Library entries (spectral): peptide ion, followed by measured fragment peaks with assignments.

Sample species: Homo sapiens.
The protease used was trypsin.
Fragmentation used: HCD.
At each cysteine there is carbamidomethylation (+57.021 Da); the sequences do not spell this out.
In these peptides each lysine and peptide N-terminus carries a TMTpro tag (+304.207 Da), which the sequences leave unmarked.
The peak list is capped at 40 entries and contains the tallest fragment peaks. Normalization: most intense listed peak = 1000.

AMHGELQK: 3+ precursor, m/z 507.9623
110.071(1000)(imm(H)) 175.119(73) 187.071(38)(int. GE) 195.088(54)(int. HG) 230.170(52)
233.181(31) 305.215(90)(whole tag) 308.682(111) 322.680(403)(b3++) 324.129(37)(int. HGE)
337.193(42) 348.257(40)(a1) 351.190(483)(b4++) 376.252(325)(b1) 388.289(44)
401.714(191) 415.712(427)(b5++) 451.321(339)(y1) 472.253(66)(b6++) 476.283(36)
477.285(40) 479.298(75)(a2) 523.286(29) 561.368(43)(y2-H2O) 562.352(136)(y2-NH3)
579.379(196)(y2) 616.357(65)(a3) 644.350(65)(b3) 672.851(39) 680.357(39)
680.858(114) 681.359(131) 684.368(30) 692.461(131)(y3) 701.372(48)(b4)
821.504(39)(y4) 830.414(78)(b5) 878.526(95)(y5) 1060.529(41) 1061.536(68)
Match confidence: 0.99

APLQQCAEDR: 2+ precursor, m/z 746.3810
112.087(56)(imm(R-NH3)) 158.092(82)(y1-NH3) 175.119(747)(y1) 183.149(65) 230.171(107)
273.119(59)(y2-NH3) 290.145(253)(y2) 305.215(207)(whole tag) 339.202(161)(int. PLQ) 348.257(328)(a1)
376.252(742)(b1) 467.260(130)(int. PLQQ) 490.225(65)(y4) 586.388(202)(b3) 627.290(62)(int. PLQQC)
650.254(111)(y5) 714.447(149)(b4) 778.313(75)(y6) 827.367(55) 842.506(67)(b5)
889.346(59)(y7-NH3) 906.372(91)(y7) 942.396(149) 1019.454(71)(y8) 1056.476(56)
1099.482(132)(y9-NH3) 1116.506(915)(y9) 1187.543(80) 1262.588(126) 1313.589(126)
1316.598(88) 1317.613(160) 1319.608(147) 1329.618(242) 1330.615(594)
1331.615(673) 1334.625(820) 1335.628(863) 1336.632(1000) 1363.624(69)
Match confidence: 0.99